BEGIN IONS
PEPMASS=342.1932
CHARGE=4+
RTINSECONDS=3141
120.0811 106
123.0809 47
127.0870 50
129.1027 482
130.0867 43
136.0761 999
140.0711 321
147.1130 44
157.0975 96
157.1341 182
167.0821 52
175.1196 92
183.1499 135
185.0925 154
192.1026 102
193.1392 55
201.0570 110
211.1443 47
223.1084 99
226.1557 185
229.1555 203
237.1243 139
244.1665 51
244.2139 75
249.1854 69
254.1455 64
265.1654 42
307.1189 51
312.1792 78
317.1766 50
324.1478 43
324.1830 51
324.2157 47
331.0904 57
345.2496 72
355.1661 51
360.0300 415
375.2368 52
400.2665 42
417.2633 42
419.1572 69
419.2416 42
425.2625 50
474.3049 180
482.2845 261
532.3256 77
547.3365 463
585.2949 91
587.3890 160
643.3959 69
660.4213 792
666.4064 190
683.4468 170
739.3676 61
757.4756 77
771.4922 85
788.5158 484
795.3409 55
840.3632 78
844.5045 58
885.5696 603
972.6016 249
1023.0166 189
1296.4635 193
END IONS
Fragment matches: 120.0811 is Imm-F, 129.1027 is y1-H2O+, 130.0867 is y1-NH3+, 136.0761 is Imm-Y, 147.1130 is y1+, 157.0975 is internal-SP-CO, 167.0821 is internal-SP-H2O, 185.0925 is internal-SP, 226.1557 is y2-H2O+, 244.1665 is y2+, 400.2665 is y3+, 417.2633 is internal-IFR, 547.3365 is y4+, 643.3959 is y5-NH3+, 660.4213 is y5+, 771.4922 is y6-NH3+, 788.5158 is y6+, 885.5696 is y7+, 972.6016 is y8+
Proposed peptides:
* ETYSPKIFRPK - 99%
Modified residues: none
Chemical formula: C64H100N16O17
Calculated monoisotopic mass: 1364.7452 Da
Precursor mass error: -1.1 ppm
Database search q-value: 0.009
From protein: Insulin-like growth factor-binding protein 5 (IGFBP5, P24593)
Protein's organism: Homo sapiens
Order not shown by the fragments: E1-Y3

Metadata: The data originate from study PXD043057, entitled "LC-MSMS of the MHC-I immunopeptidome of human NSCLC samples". The origin of the sample is Homo sapiens. Sample conditions: material: lung tumor tissue; clinical group: non-small cell lung carcinoma; extract: MHC class I immunoprecipitation (W6/32), eluted peptides. No protease step here; the peptides were measured undigested. Spectra were acquired on orbitrap.